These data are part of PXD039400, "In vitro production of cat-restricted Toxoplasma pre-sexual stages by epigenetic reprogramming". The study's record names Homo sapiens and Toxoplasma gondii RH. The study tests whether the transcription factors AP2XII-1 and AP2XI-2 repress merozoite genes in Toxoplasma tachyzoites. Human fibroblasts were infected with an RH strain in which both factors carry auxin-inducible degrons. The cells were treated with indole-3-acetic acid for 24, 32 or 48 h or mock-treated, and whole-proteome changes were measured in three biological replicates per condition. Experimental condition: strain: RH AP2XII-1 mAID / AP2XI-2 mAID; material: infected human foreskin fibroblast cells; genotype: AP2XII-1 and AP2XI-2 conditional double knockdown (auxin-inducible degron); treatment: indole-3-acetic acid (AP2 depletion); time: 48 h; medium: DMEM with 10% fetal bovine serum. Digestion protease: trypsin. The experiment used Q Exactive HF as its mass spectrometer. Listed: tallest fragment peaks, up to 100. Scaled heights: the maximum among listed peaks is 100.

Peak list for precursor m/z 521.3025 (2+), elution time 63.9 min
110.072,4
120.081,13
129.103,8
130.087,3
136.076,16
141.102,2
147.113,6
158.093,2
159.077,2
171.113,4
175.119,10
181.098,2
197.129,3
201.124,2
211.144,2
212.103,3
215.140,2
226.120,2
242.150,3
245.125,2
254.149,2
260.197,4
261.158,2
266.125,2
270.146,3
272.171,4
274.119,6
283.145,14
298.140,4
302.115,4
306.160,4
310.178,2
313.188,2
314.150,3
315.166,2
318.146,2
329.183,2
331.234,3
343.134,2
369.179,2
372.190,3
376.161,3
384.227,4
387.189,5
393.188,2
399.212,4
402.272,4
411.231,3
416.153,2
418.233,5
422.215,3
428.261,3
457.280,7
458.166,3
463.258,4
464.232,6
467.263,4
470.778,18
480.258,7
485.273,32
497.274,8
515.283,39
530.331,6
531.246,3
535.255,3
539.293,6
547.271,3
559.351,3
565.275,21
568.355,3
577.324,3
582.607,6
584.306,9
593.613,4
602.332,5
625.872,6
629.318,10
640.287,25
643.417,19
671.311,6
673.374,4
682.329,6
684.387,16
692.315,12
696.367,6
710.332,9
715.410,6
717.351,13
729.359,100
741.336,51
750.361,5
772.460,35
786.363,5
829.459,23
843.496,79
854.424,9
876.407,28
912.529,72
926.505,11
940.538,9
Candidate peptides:
* TPAELQAALK | 99%
Chemical formula: C46H80N12O15
Calculated mass: 1040.5866 Da
Error: +3.7 ppm
Explained intensity: 21%
Bonds covered: 9 of 9
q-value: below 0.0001
Protein: Phosphohistidine phosphatase (BN1205_053370, V4ZC85)
Location: 166-175
Taxon: Toxoplasma gondii
Measured neutral mass: 1040.590 Da
Residues the ladder does not order: none
Fragment ions: y8 843.496; y7 772.460; y6 643.417; y9++ 470.778; y1-H2O 129.103; y1 147.113; y5 530.331; y2 260.197; a2 171.113; PAE internal 298.140; y4 402.272; LQAA internal 384.227; y1-NH3 130.087; a3 242.150; b3 270.146; y3 331.234; LQA internal 313.188; b2-H2O 181.098